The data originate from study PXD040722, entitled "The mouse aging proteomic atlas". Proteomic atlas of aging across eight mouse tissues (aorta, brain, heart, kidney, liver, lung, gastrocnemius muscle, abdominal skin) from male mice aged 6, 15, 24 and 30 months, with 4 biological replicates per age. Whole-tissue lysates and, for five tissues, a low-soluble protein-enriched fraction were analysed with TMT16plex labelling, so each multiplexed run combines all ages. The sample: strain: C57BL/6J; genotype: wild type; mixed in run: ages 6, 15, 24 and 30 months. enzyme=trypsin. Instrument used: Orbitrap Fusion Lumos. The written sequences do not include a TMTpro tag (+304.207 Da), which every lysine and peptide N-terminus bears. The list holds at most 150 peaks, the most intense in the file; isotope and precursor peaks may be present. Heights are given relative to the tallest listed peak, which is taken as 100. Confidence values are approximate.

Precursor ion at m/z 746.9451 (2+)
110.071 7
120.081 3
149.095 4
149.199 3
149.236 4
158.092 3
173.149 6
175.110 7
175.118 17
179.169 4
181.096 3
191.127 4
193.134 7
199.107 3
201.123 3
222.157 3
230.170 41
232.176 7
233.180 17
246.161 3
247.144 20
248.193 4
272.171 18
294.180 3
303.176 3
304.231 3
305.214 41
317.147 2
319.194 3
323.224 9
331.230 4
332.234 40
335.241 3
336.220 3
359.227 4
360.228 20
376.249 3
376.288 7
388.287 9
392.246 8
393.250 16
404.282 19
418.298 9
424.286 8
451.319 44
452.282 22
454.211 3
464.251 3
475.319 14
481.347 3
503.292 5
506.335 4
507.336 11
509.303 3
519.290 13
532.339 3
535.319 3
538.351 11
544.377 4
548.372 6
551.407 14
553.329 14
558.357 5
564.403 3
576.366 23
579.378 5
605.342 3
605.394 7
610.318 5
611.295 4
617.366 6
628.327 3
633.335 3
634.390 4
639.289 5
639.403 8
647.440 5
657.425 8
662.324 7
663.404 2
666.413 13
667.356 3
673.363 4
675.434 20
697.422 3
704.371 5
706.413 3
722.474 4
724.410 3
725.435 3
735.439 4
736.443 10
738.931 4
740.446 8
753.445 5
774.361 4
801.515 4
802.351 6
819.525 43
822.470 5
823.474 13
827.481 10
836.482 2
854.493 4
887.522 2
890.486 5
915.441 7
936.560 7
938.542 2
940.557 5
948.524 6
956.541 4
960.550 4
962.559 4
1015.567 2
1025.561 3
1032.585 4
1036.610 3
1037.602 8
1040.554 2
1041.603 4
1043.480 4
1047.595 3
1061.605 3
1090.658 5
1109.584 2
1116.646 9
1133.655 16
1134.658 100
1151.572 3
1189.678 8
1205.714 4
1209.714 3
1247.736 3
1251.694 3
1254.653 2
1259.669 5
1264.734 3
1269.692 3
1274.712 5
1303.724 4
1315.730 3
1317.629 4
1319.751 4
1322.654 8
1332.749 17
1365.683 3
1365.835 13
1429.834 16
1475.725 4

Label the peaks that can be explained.
- 451.319: y1
- 305.214: tag ion
- 452.282: b1
- 553.329: b2
- 666.413: b3
- 538.351: y2
- 827.481: y5
- 639.403: y3
- 740.446: y4
- 424.286: a1
- 940.557: y6
- 753.445: b4
- 1041.603: y7
- 854.493: b5
- 735.439: b4-H2O
- 535.319: b2-H2O
- 120.081: imm(F)
- 836.482: b5-H2O

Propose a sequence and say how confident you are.
FTISTTSK (almost certain)

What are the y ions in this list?
y1, y2, y3, y4, y5, y6 and y7.

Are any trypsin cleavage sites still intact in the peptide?
The peptide contains none.

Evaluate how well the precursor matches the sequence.
The calculated m/z is 746.9470, so the error is -2.5 ppm.